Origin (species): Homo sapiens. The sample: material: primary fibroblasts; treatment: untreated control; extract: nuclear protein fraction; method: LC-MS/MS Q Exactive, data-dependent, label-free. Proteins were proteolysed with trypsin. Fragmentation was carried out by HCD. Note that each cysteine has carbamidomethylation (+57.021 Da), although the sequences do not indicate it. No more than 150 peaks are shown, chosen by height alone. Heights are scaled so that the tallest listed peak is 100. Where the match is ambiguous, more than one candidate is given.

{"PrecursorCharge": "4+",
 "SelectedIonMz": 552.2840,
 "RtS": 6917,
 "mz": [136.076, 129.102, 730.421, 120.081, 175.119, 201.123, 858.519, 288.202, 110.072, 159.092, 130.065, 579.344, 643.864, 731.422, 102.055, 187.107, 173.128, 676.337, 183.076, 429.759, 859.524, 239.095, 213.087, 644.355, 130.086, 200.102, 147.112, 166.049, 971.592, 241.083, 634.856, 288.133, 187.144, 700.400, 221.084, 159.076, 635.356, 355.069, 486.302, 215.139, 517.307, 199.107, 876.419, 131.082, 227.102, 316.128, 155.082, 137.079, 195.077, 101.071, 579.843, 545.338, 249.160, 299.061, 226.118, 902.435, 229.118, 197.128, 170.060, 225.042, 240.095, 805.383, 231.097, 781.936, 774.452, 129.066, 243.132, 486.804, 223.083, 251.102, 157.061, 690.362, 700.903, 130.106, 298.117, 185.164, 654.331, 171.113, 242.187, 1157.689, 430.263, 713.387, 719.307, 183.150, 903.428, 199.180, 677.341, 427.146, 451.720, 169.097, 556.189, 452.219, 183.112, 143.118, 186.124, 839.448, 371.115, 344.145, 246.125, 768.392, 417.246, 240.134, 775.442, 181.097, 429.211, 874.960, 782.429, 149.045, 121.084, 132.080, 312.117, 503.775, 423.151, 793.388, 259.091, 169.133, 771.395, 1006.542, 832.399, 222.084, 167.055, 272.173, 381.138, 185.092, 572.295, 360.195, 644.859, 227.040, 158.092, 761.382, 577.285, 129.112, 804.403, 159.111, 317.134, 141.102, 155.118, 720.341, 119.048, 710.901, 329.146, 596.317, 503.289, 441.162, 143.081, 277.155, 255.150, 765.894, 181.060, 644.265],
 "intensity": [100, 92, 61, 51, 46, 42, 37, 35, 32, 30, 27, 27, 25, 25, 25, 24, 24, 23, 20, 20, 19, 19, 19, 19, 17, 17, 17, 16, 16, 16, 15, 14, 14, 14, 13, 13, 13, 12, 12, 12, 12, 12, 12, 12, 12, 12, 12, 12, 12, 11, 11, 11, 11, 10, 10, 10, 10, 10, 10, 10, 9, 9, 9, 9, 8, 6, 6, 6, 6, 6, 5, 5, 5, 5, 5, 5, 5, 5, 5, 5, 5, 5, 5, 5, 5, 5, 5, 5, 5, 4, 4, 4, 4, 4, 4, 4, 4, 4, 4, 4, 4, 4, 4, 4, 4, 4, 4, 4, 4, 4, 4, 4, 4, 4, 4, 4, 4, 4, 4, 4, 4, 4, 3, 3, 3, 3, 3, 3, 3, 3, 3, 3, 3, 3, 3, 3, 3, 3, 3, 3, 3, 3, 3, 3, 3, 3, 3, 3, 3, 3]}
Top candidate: AQEEADYIEWLKGQKEIR, probability 0.99
PTMs: none
Formula: C98H152N26O32
Calculated monoisotopic mass: 2205.1066 Da
Precursor error: +0.1 ppm
Explained intensity: 40%
Taxon: Homo sapiens
Measured neutral mass: 2205.107 Da
Residues whose order the peaks leave open: A1-Q2, G13-Q14
Annotation:
101.071  imm(Q)
102.055  imm(E)
129.112  imm(R)
136.076  imm(Y)
137.079  imm(Y) iso1
158.092  y(1)-NH3
159.092  imm(W)
175.119  y(1)
183.076  b(2)-NH3
200.102  b(2)
288.202  y(2)
312.117  b(3)-NH3
329.146  b(3)
417.246  y(3)
429.211  int. IEW
429.759  y(7) 2+
430.263  y(7) 2+ iso1
441.162  b(4)-NH3
486.302  y(8) 2+
486.804  y(8) 2+ iso1
545.338  y(4)
579.344  y(9) 2+
579.843  y(9) 2+ iso1
634.856  y(10)-H2O 2+
635.356  y(10)-H2O 2+ iso1
643.864  y(10) 2+
700.400  y(11) 2+
700.903  y(11) 2+ iso1
713.387  y(6)-NH3
730.421  y(6)
731.422  y(6) iso1
781.936  y(12) 2+
839.448  y(13) 2+
858.519  y(7)
859.524  y(7) iso1
874.960  y(14) 2+
971.592  y(8)
1157.689  y(9)